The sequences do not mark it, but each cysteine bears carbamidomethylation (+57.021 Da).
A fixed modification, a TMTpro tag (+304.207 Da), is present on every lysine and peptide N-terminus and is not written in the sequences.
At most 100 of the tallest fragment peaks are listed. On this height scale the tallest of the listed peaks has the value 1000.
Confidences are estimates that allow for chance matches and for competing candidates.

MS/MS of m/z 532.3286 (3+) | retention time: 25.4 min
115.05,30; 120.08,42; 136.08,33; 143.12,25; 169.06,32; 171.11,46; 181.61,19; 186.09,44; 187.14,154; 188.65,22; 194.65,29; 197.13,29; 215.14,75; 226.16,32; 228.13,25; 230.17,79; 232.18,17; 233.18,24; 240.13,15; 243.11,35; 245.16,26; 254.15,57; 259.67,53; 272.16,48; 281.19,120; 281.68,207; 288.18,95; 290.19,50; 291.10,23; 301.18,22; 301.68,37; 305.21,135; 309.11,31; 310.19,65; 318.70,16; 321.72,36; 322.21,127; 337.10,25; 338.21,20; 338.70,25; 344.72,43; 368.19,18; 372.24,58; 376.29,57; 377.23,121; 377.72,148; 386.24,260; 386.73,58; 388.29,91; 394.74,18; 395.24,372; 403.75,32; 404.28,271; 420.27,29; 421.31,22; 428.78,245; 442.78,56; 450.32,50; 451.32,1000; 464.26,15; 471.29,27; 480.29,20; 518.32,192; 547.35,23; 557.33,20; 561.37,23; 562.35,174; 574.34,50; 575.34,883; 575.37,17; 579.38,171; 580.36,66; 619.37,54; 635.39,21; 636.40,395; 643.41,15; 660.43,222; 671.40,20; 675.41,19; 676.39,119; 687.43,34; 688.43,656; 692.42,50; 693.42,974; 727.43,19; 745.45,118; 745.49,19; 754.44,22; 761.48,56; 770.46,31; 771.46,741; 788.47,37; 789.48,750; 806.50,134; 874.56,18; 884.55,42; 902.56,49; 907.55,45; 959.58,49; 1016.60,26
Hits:
1. VNGLTLGGQK, secure, 99%
Chemical formula: C58[13C]14H125N15[15N]4O20; Precursor mass error: -3.7 ppm; Cleavages seen: 9 of 9; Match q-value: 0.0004; Source protein: Profilin-1 (PFN1, P07737); Position in protein: 61-70; Protein's organism: Homo sapiens; Neutral mass: 1593.964 Da; Cleavage: one end was not made by the enzyme; Order taken from the database: none
Peaks accounted for:
  115.05 int. GG
  143.12 int. GL-CO
  171.11 int. GL
  186.09 int. GQ
  187.14 int. LT-CO
  197.13 int. LT-H2O
  215.14 int. LT
  226.16 y1++
  228.13 int. LGG
  243.11 int. GGQ
  254.15 int. GLT-H2O
  272.16 int. GLT
  281.68 y2-NH3++
  290.19 y2++
  305.21 tag ion
  310.19 y3-NH3++
  318.70 y3++
  338.70 y4-NH3++
  376.29 a1
  395.24 y5-NH3++
  403.75 y5++
  404.28 b1
  451.32 y1
  518.32 b2
  547.35 a3
  557.33 b3-H2O
  561.37 y2-H2O
  562.35 y2-NH3
  575.34 b3
  579.38 y2
  619.37 y3-NH3
  636.40 y3
  660.43 a4
  671.40 b4-NH3
  675.41 y4-H2O
  676.39 y4-NH3
  688.43 b4
  693.42 y4
  761.48 a5
  771.46 b5-H2O
  789.48 b5
  806.50 y5
  874.56 a6
  884.55 b6-H2O
  902.56 b6
  907.55 y6
  959.58 b7
  1016.60 b8

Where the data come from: Taxonomy: Homo sapiens. Sample details: material: Merkel cell carcinoma cells. The proteins were cleaved with trypsin. Spectra were recorded on Orbitrap Eclipse using HCD fragmentation.